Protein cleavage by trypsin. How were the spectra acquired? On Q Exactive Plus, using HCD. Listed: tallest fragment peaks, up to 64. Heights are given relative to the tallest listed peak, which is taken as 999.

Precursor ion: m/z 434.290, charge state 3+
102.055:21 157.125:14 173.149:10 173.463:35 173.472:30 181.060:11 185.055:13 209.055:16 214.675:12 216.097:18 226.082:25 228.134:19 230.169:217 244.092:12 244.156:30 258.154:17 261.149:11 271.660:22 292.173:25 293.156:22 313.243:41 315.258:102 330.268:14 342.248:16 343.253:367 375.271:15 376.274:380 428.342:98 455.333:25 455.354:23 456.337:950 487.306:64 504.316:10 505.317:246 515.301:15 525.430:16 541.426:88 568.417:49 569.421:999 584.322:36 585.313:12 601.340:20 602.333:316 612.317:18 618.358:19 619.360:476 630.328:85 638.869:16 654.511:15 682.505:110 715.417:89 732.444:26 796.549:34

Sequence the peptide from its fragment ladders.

The precursor ion at m/z 434.290 carries charge 3+, so its neutral mass is 1299.848 Da.

Series: y; read from: C-terminus; start: water plus a proton (19.018):
y1 376.274: +357.256 = K(+229.16)
y2 505.317: +129.043 = E
y3 619.360: +114.043 = N
y4 732.444: +113.084 = L/I
From: last y ion; to: whole peptide (MH+); difference: 568.41 = an unassigned stretch

Starting from a proton (1.007), the b series reads from the N-terminus:
b1 343.253: +342.246 = L/I with the terminal +229.16
b2 456.337: +113.084 = L/I
b3 569.421: +113.084 = L/I
b4 682.505: +113.084 = L/I
b5 796.549: +114.044 = N
MH+ - H2O - last b ion: 486.30 = a gap consistent with E + K(+229.16)

The match is the peptide (tmt)-LILINEK(tmt). Its calculated mass is 1299.853 Da. Caveat: nothing in these steps tells L from I.

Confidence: 99%
Marked peaks: 102.055 = immonium E; 216.097 = int NE-CO; 226.082 = int NE-H2O; 228.134 = int IN; 230.169 = tag ion; 244.092 = int NE; 244.156 = y2-H2O(2+); 315.258 = a1; 343.253 = b1; 376.274 = y1; 428.342 = a2; 456.337 = b2; 487.306 = y2-H2O; 505.317 = y2; 541.426 = a3; 569.421 = b3; 602.333 = y3-NH3; 619.360 = y3; 654.511 = a4; 682.505 = b4; 715.417 = y4-NH3; 732.444 = y4; 796.549 = b5